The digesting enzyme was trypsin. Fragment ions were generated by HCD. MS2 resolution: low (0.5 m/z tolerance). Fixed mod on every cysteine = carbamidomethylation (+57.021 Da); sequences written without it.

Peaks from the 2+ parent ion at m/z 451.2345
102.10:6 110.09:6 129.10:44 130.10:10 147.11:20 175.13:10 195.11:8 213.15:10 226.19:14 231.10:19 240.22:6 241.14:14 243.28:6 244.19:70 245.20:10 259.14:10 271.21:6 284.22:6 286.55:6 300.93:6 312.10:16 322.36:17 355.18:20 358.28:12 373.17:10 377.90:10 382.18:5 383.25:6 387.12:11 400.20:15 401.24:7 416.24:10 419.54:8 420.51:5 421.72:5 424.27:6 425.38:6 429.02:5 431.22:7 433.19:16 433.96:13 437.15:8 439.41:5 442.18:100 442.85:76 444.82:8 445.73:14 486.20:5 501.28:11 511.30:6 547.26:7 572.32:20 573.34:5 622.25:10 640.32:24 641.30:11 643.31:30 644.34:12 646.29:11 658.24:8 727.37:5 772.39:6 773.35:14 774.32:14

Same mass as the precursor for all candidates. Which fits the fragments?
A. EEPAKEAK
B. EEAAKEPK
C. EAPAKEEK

The answer is EEAAKEPK, option B. Matched fragment ions of the b and y series: 7 for A, 14 for B and 4 for C.

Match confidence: confident, 99%
Matched peaks: a1 at 102.10, y1-H2O at 129.10, y1 at 147.11, y2-H2O at 226.19, a2 at 231.10, b2-H2O at 241.14, y2 at 244.19, b2 at 259.14, b3-H2O at 312.10, y6^2 at 322.36, y3-H2O at 355.18, y3 at 373.17, b4-H2O at 383.25, prec-H2O^2 at 442.18, y4 at 501.28, b5-H2O at 511.30, y5 at 572.32, y5 iso1 at 573.34, b6-H2O at 640.32, y6 at 643.31, y6 iso1 at 644.34, b6 at 658.24, a7 at 727.37, y7 at 772.39